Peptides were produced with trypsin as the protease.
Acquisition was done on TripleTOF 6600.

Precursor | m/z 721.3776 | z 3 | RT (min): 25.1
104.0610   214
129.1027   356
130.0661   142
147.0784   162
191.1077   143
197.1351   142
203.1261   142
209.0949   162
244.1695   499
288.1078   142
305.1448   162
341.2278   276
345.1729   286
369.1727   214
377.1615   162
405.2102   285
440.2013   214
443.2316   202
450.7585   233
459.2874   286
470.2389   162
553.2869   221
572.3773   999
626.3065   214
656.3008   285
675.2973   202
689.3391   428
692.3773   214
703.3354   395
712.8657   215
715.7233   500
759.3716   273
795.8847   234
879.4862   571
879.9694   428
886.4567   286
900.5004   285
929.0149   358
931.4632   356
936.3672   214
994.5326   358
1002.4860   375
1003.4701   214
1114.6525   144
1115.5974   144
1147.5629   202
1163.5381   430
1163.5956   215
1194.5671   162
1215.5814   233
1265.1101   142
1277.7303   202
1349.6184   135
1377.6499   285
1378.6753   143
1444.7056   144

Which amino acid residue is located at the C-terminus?
Lysine [K].

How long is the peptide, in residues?
A total of 19 residues.

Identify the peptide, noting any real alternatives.
SSMVQRPVYDVDNVISKPK, probability 99%

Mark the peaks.
244.1695 = y2 | 459.2874 = y4 | 572.3773 = y5 | 900.5004 = y8 | 450.7585 = y8++ | 879.4862 = y15++ | 929.0149 = y16++ | 994.5326 = y17++ | 689.3391 = b6 | 345.1729 = b6++ | 443.2316 = b8++ | 1163.5381 = b10 | 1377.6499 = b12 | 795.8847 = b14++ | 129.1027 = y1-H2O | 147.0784 = a2

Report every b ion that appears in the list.
b6, b8, b10, b12 and b14.